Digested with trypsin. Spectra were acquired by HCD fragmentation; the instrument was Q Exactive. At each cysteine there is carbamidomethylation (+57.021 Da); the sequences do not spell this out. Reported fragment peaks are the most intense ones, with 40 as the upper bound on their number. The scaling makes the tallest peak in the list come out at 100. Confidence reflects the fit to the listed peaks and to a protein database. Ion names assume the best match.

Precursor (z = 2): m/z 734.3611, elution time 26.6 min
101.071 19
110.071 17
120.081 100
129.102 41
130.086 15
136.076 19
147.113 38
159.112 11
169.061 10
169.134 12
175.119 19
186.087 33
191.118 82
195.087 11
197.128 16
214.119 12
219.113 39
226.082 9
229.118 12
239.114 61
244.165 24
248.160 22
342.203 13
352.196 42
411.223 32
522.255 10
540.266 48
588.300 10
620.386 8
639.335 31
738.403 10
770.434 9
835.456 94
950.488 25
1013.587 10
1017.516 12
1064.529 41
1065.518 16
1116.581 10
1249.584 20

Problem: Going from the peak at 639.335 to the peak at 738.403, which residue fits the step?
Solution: The peaks are 99.068 apart, matching valine (V) with residue mass 99.068.

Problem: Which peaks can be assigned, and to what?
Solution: y1 +K = 147.113; y2 +T = 248.160; y3 +Y = 411.223; y4 +E = 540.266; y5 +V = 639.335; y6 +V = 738.403; y7 +P = 835.456; y8 +D = 950.488; y9 +N = 1064.529; b2 +AF = 219.113; y1-H2O = 129.102; y1-NH3 = 130.086; y4-H2O = 522.255; a2 = 191.118; int PV-CO = 169.134; int GQ = 186.087; int PV = 197.128; int VE = 229.118; int PVVEY = 588.300; imm Q = 101.071; imm F = 120.081; imm Y = 136.076

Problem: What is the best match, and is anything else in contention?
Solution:
#1 AFGQNDPVVEYTK, 99%

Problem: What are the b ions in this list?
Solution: b2.

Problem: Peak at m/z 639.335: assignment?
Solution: Identity of m/z 639.335: y5 - the last 5 residues (VEYTK), charge 1+.

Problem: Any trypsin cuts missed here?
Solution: There are none.

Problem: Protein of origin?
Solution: Protein translocase subunit SecA (secA, E6MGH3, Pseudoramibacter alactolyticus), residues 737 to 749.